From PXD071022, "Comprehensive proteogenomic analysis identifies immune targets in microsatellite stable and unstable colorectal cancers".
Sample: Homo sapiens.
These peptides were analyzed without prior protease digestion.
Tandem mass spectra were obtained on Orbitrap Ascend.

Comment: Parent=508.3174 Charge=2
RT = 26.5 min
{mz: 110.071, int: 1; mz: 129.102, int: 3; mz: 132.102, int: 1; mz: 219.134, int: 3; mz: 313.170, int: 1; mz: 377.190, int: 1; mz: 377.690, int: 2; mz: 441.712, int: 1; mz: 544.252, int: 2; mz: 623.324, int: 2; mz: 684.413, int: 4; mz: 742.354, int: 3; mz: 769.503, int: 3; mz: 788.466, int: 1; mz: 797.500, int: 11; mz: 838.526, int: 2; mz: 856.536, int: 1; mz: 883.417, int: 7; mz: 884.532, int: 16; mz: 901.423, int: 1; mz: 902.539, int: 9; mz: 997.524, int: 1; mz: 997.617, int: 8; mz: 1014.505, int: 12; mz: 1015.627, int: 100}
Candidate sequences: {"VKRKGDLSL": 0.99}
PTMs: none; Molecular formula: C44H82N14O13; Monoisotopic mass: 1014.6186 Da; Intensity explained: 72%; From protein: Tripartite motif-containing protein 26 (TRIM26, Q12899); Species: Homo sapiens; Observed mass: 1014.620 Da
Identified fragments:
mz,ion
1015.627,prec
884.532,b8
797.500,b7
684.413,b6
769.503,a7
219.134,y2
856.536,a8
788.466,y7
132.102,y1